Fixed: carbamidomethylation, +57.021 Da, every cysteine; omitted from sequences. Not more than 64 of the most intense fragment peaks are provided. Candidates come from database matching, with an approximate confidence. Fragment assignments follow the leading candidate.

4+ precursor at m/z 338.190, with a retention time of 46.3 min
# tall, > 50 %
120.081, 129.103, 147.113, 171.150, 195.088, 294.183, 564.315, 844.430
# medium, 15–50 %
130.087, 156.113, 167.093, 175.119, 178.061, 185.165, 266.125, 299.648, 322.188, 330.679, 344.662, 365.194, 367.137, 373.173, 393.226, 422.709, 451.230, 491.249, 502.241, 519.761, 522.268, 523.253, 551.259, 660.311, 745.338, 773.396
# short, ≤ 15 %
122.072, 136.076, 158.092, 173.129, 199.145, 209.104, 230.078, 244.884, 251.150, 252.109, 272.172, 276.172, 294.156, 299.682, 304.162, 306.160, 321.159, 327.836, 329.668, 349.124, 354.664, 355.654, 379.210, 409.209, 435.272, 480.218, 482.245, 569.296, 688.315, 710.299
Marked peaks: 120.081 = immonium F, 129.103 = y1-H2O, 130.087 = y1-NH3, 147.113 = y1, 185.165 = a2, 266.125 = internal GHA, 276.172 = y2-H2O, 294.156 = internal VGH, 294.183 = y2, 322.188 = internal HAI, 327.836 = y8³⁺, 365.194 = internal IHN, 367.137 = internal HND, 379.210 = internal GHAI, 393.226 = internal VVGH, 409.209 = y3, 480.218 = internal IHND, 482.245 = y8-H2O²⁺, 491.249 = y8²⁺, 519.761 = y9²⁺, 523.253 = y4, 569.296 = y10²⁺, 660.311 = y5, 773.396 = y6, 844.430 = y7
Candidate: IVVGHAIHNDFK
Assignment confidence: very strong
Modifications: none
Monoisotopic mass: 1348.7252 Da
Intensity explained: 49%
Backbone bonds with an ion: 10 of 11
Protein match: Interferon-stimulated 20 kDa exonuclease-like 2 (ISG20L2, Q9H9L3)
Taxon: Homo sapiens

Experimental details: Material from Homo sapiens was analysed. Recorded for this sample: run type: fraction series; strain: HEK293; material: cells; dose: 250 µg peptide; fraction: 06. Digestion of the proteins employed trypsin. Fragmented by HCD.